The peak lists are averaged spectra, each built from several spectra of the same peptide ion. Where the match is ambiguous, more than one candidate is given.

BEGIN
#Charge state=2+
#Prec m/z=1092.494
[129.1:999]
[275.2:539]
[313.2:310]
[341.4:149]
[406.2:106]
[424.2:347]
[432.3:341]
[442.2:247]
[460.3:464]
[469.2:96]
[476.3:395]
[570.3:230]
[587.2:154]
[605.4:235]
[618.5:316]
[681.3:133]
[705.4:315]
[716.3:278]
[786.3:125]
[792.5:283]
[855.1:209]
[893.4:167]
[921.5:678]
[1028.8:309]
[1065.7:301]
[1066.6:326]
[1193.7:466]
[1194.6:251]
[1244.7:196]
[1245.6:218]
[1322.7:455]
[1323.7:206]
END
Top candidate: RGFVGTSSEGSQEEQENSKQ
Chance of being right: 99%
Modified residues: none
Chemical formula: C87H138N28O38
Bonds covered: 11 of 19
Peak assignments: 129.1 -> a1 or y1-H2O, 275.2 -> y2, 442.2 -> b4-H2O, 460.3 -> b4, 476.3 -> y4, 605.4 -> y5, 618.5 -> b6, 705.4 -> b7, 716.3 -> y6-NH3, 792.5 -> b8, 855.1 -> b16++, 893.4 -> a9, 921.5 -> b9, 1065.7 -> b11, 1193.7 -> b12, 1194.6 -> b12 13C, 1245.6 -> y11-H2O, 1322.7 -> b13, 1323.7 -> b13 13C

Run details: The sample under study is from Zea mays. Fragmentation method: HCD. Fragment m/z values are accurate only to about 0.5.